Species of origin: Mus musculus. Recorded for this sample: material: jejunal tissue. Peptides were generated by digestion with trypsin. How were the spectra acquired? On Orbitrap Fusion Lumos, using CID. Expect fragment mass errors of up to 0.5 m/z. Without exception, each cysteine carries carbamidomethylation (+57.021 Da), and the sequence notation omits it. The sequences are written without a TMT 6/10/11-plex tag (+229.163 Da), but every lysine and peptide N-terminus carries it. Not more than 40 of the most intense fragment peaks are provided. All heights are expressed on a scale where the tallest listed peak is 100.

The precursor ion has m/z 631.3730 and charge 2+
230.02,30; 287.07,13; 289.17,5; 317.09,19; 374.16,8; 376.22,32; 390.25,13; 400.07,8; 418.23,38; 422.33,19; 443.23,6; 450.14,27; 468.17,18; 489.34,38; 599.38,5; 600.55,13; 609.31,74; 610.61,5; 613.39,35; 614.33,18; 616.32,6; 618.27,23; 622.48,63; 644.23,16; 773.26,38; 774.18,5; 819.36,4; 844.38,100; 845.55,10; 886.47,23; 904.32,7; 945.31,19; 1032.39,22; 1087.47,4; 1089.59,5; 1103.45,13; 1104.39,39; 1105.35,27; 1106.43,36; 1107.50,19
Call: STPEEIK
Match confidence: very strong
PTMs: only the fixed ones; Chemical formula: C50[13C]8H98N10[15N]2O18; Precursor error: -1.3 ppm; Explained intensity: 51%; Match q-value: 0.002; Specificity: one end was not made by the enzyme; Stretches of unproven order: none
What each peak is: 289.17 = a1 | 317.09 = b1 | 374.16 = y4(2+) | 376.22 = y1 | 390.25 = a2 | 400.07 = b2-18 | 418.23 = b2 | 489.34 = y2 | 616.32 = a4 | 618.27 = y3 | 622.48 = parent-18(2+) | 644.23 = b4 | 773.26 = b5 | 774.18 = b5 13C | 844.38 = y5 | 845.55 = y5 13C | 886.47 = b6 | 945.31 = y6